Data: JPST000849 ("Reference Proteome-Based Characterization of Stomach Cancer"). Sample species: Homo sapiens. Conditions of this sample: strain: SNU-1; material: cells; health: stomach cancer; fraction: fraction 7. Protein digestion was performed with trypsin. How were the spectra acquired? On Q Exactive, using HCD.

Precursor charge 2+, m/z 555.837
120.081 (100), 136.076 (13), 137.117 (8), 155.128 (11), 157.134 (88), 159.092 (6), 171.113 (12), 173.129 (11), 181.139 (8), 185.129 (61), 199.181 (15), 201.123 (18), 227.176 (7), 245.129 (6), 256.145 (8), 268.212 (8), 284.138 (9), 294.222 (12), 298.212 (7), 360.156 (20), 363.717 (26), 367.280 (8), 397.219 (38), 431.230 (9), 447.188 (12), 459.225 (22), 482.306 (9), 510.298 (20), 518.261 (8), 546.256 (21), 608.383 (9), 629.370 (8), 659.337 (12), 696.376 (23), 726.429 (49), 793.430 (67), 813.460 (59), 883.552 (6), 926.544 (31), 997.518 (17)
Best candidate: ALISPFDVIK(+8.01)
Confidence: near certain
Modified residues: a heavy SILAC label on K10 | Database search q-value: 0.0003 | Protein: Mitochondrial thiamine pyrophosphate carrier (SLC25A19, Q9HC21) | Location: 31-40
Fragment annotation: y1 at 155.128; y2 at 268.212; y3 at 367.280; y6 at 726.429; y6^2 at 363.717; y7 at 813.460; y8 at 926.544; b2 at 185.129; b3 at 298.212; b6 at 629.370; y1-H2O at 137.117; a2 at 157.134; int(IS-CO) at 173.129; int(LI-CO) at 199.181; int(IS) at 201.123; int(LI) at 227.176; int(PF) at 245.129; int(PFD) at 360.156; int(SPFD) at 447.188; int(PFDV) at 459.225; imm F at 120.081